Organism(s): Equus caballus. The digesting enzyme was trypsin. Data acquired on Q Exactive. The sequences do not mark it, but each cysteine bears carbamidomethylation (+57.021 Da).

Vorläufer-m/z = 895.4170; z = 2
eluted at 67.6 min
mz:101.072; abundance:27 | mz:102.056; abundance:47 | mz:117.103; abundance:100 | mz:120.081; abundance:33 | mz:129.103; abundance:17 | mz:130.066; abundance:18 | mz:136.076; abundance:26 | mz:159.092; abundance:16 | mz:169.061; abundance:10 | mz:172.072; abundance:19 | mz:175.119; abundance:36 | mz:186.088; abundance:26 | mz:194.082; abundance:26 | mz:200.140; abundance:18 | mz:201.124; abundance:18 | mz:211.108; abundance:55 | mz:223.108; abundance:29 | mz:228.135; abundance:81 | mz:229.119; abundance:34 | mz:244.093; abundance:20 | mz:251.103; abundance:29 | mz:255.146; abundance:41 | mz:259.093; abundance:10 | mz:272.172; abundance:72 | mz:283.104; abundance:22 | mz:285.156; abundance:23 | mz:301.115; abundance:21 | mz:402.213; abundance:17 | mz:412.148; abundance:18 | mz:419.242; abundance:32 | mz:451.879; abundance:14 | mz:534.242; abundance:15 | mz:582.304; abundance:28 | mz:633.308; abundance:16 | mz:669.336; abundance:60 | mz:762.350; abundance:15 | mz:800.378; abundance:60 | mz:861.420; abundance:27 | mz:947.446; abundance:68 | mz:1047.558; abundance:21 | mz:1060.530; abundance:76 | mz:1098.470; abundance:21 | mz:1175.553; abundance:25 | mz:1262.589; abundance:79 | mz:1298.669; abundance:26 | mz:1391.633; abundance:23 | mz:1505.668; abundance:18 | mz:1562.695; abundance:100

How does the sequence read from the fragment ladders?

Precursor at m/z 895.4170 and 2+, hence neutral mass 1788.819 Da.

y-ion series, C-terminus onward, starting at 19.018 (water plus a proton):
y1 175.119: +156.101 = R
y2 272.172: +97.053 = P
y3 419.242: +147.070 = F
y4 582.304: +163.062 = Y
y5 669.336: +87.032 = S
y6 800.378: +131.042 = M
y7 947.446: +147.068 = F
y8 1060.530: +113.084 = L/I
y9 1175.553: +115.023 = D
y10 1262.589: +87.036 = S
y11 1391.633: +129.044 = E
y12 1505.668: +114.035 = N
y13 1562.695: +57.027 = G
Between the last y ion and the whole peptide (MH+): 227.13 = a gap, perhaps A + R, or L/I + N, or Q + V

b fragments, read from the N-terminus, starting with one proton (1.007):
b2 228.135: +227.128 = a gap, perhaps A + R, or L/I + N, or Q + V
b3 285.156: +57.021 = G

Combined: [227.128 Da]GNESDLFMSYFPR. These steps give only the mass of each gap. Leu and Ile weigh the same, so both are written L.

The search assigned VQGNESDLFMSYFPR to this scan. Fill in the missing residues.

227.128 Da is VQ, whose residues add up to 227.127.
The peptide's calculated mass is 1788.814 Da.

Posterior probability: 0.99
Identified fragments: 175.119 [y1], 272.172 [y2], 419.242 [y3], 582.304 [y4], 669.336 [y5], 800.378 [y6], 947.446 [y7], 1060.530 [y8], 1175.553 [y9], 1262.589 [y10], 1391.633 [y11], 1505.668 [y12], 1562.695 [y13], 228.135 [b2], 285.156 [b3], 255.146 [y2-NH3], 402.213 [y3-NH3], 211.108 [b2-NH3], 200.140 [a2], 172.072 [int. GN], 186.088 [int. QG], 201.124 [int. DL-CO], 223.108 [int. SY-CO], 229.119 [int. DL], 244.093 [int. NE], 251.103 [int. SY], 283.104 [int. GNE-H2O], 301.115 [int. GNE], 101.072 [imm Q], 102.056 [imm E], 120.081 [imm F], 136.076 [imm Y]